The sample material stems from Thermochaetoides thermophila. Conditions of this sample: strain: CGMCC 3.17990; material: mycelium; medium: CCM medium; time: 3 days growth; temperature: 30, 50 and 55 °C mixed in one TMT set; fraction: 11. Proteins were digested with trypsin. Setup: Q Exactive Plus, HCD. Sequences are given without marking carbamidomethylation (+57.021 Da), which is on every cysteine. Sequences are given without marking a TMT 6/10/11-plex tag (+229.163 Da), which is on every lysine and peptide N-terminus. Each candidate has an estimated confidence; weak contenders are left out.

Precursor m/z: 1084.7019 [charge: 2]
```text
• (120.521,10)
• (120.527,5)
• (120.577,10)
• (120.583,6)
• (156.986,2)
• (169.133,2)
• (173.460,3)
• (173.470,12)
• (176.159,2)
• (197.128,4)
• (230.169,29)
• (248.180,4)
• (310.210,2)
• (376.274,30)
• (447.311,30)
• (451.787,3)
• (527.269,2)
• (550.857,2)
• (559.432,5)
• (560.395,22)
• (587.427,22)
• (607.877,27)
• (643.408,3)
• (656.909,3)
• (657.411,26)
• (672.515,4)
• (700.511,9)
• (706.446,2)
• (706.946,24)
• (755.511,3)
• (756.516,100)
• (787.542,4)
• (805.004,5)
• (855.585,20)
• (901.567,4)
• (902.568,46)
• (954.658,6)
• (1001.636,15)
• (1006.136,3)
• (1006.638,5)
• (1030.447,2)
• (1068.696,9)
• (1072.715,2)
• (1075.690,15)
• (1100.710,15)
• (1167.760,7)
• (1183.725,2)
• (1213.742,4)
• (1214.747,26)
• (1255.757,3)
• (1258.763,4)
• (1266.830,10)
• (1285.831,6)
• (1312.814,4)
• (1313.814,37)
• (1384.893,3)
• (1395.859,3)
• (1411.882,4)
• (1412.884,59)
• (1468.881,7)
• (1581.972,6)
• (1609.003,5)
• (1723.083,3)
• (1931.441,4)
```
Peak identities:
376.274 → y1 +K
447.311 → y2 +A
560.395 → y3 +I
756.516 → y5 +PV
855.585 → y6 +V
954.658 → y7 +V
1068.696 → y8 +N
1167.760 → y9 +V
1266.830 → y10 +V
1468.881 → y12 +SD
1581.972 → y13 +L
587.427 → b1 +K
700.511 → b2 +L
787.542 → b3 +S
902.568 → b4 +D
1001.636 → b5 +V
1100.710 → b6 +V
1214.747 → b7 +N
607.877 → b7^2+
1313.814 → b8 +V
657.411 → b8^2+
1412.884 → b9 +V
706.946 → b9^2+
1609.003 → b11 +PV
805.004 → b11^2+
1395.859 → b9-NH3
559.432 → a1
672.515 → a2
1072.715 → a6
1384.893 → a9
1075.690 → p-H2O^2+
169.133 → int VP-CO
197.128 → int VP
310.210 → int PVI
230.169 → cleaved tag
Likeliest peptide: KLSDVVNVVPVIAK [0.99]
Mods: only the fixed ones; Elemental formula: C92[13C]12H181N20[15N]3O25; Theoretical neutral mass: 2167.3913 Da; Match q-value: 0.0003; Measured neutral mass: 2167.389 Da